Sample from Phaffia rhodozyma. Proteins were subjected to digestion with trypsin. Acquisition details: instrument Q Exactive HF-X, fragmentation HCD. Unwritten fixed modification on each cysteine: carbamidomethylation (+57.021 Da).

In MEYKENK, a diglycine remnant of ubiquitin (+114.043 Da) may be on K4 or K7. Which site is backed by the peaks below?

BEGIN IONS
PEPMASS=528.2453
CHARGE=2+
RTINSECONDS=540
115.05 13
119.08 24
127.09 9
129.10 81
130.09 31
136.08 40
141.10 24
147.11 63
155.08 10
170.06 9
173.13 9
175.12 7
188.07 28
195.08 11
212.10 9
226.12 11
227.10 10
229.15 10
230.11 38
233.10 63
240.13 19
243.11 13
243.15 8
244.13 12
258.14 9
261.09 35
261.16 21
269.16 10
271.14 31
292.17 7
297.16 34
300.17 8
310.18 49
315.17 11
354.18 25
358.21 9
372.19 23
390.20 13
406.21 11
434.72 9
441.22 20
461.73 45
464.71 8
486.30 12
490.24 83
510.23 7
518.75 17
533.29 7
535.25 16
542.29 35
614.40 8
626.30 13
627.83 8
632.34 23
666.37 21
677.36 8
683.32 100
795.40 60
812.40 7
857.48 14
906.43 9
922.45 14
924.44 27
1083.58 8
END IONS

It sits on K4: MEYK[+114.0429]ENK. A fit to y1 at 147.11 and y3 at 390.20 is obtained with K4 and not with K7.

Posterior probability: 99%
Marked peaks:
147.11	y1
261.16	y2
390.20	y3
632.34	y4
795.40	y5
924.44	y6
261.09	b2
129.10	y1-H2O
130.09	y1-NH3
243.15	y2-H2O
244.13	y2-NH3
372.19	y3-H2O
906.43	y6-H2O
233.10	a2
535.25	int(EYK[+114.0429])
136.08	immonium Y
Apparently also in the isolation window: TQVGNPEGADKPNKK [z=3] - b2 230.11, y4 486.30, y5 614.40, y8 857.48, y10 1083.58